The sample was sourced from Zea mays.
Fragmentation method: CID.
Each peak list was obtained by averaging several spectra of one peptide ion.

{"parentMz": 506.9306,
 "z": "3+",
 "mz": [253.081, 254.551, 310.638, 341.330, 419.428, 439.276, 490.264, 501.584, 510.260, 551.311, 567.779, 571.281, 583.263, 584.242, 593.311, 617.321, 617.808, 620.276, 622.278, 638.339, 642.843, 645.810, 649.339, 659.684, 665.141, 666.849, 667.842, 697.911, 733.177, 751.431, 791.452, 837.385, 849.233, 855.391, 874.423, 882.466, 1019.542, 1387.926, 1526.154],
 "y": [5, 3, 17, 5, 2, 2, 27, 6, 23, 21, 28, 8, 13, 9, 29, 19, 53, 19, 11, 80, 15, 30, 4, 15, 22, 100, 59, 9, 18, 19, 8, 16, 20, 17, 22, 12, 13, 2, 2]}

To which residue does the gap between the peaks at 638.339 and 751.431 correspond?
They sit 113.092 apart, and that matches leucine or isoleucine (L/I) (residue mass 113.084).

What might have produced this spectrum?
WVVDHMLSLGFSK
Probability correct: 0.99

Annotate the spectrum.
551.311	y5
638.339	y6
751.431	y7
882.466	y8
1019.542	y9
510.260	y9^2
567.779	y10^2
617.321	y11^2
666.849	y12^2

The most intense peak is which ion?
m/z 666.849 = y12^2; the last 12 residues (VVDHMLSLGFSK), charge 2+.

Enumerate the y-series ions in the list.
y5, y6, y7, y8, y9, y10, y11 and y12.

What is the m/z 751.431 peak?
You are looking at y7 at m/z 751.431, which corresponds to the last 7 residues (LSLGFSK), charge 1+.